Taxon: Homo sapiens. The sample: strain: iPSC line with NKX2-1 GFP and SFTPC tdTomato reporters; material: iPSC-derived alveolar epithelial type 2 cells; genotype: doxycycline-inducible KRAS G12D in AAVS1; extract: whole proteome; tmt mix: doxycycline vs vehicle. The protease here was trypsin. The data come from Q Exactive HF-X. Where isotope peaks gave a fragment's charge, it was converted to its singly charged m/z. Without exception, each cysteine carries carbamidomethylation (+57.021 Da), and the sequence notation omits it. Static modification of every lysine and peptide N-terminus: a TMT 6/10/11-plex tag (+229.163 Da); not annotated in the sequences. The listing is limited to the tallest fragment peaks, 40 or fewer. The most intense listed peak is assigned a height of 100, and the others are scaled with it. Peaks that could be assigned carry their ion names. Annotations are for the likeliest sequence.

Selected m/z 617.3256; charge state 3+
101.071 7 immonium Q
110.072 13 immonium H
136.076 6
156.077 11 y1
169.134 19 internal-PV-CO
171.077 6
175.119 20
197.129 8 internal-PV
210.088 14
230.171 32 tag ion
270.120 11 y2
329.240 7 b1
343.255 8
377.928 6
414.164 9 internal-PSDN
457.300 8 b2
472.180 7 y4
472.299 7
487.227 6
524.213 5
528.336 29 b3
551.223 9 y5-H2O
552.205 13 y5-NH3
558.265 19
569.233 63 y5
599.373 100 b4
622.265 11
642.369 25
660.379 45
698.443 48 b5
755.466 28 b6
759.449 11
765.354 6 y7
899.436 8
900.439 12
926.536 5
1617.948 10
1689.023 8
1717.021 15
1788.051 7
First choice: VQAAVGTSAAPVPSDNH
Match confidence: 0.99
Not ruled out: none found
PTMs: only the fixed ones; Molecular formula: C76[13C]4H129N22[15N]O27; Calculated monoisotopic mass: 1848.9533 Da; Precursor error: +0.9 ppm; Intensity explained: 63%; Bonds covered: 11 of 16; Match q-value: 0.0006; Protein match: Apolipoprotein E (APOE, P02649); Location: 301-317; Species: Homo sapiens